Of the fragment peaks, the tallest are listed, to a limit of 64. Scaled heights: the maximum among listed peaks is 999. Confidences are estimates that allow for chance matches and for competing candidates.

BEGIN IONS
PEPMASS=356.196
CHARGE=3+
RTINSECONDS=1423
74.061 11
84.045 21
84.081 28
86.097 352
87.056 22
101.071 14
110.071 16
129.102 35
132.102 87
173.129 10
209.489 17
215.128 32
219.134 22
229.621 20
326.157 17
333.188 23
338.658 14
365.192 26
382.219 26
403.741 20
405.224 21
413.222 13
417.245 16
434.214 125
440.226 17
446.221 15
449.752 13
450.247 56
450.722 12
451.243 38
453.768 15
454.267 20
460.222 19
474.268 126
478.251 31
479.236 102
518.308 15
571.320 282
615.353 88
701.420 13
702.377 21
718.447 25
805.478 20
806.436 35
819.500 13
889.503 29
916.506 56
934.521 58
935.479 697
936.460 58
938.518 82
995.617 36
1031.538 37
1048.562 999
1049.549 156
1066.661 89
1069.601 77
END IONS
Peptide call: QPRNPGREL (near certain, 99%)
Modifications: none | Elemental formula: C44H75N17O14 | Bonds covered: 7 of 8 | Source protein: Endothelial lipase (LIPG, Q9Y5X9) | Residues: 436-444 | Protein's organism: Homo sapiens | Order taken from the database: P2-R3
Assigned peaks:
* 84.045 = Imm-E-H2O
* 86.097 = Imm-L/I
* 87.056 = Imm-N
* 101.071 = a1
* 132.102 = y1
* 365.192 = b3-NH3
* 382.219 = b3
* 417.245 = y3
* 440.226 = PGRE internal
* 474.268 = y4
* 478.251 = b4-H2O
* 479.236 = b4-NH3
* 571.320 = y5
* 806.436 = b7
* 935.479 = b8
* 938.518 = y8

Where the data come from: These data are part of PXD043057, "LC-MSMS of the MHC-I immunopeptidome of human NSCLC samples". Sample source (organism): Homo sapiens. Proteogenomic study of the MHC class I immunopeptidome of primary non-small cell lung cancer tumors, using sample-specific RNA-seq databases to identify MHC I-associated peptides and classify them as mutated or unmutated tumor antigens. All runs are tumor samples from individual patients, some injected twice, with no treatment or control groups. The sample: material: lung tumor tissue; clinical group: non-small cell lung carcinoma; extract: MHC class I immunoprecipitation (W6/32), eluted peptides. No digest: the peptides were measured without adding a protease. Spectra from orbitrap.